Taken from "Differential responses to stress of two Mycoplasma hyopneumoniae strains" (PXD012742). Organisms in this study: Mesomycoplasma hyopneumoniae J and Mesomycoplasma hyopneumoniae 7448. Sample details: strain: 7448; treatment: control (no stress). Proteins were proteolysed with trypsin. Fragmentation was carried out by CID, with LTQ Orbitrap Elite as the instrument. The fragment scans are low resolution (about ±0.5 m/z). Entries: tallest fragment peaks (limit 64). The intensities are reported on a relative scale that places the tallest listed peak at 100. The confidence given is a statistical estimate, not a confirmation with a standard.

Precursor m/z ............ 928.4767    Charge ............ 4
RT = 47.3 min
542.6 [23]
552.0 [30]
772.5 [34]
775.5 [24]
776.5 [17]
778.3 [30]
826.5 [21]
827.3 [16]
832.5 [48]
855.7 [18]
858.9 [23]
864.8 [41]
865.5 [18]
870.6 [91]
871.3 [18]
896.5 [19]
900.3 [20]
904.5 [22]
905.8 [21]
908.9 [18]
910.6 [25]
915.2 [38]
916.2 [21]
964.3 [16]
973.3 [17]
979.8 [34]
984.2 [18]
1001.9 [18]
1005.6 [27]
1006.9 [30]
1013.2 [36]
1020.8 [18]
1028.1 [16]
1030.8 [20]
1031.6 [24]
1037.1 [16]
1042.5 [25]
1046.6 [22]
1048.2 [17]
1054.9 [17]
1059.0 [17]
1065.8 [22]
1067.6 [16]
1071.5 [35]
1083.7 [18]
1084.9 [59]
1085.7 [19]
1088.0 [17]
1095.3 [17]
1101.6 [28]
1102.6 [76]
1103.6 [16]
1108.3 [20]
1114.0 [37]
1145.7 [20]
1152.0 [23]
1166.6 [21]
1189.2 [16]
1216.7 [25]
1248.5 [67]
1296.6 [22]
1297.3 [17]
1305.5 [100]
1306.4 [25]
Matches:
1. EKFDQLRGQNEVEKFLEELYNPTQTSQSPQK (confidence 0.70)
Precursor neutral mass: 3709.878 Da
Labelled peaks:
775.5 y7
1101.6 y10 +PTQ
1005.6 y17^2+
1248.5 y21^2+
832.5 y21^3+
1305.5 y22^2+ +N
870.6 y22^3+
1102.6 b9
552.0 b9^2+
1216.7 b10 +N
979.8 b24^3+
1114.0 b28^3+
1103.6 b9 isotope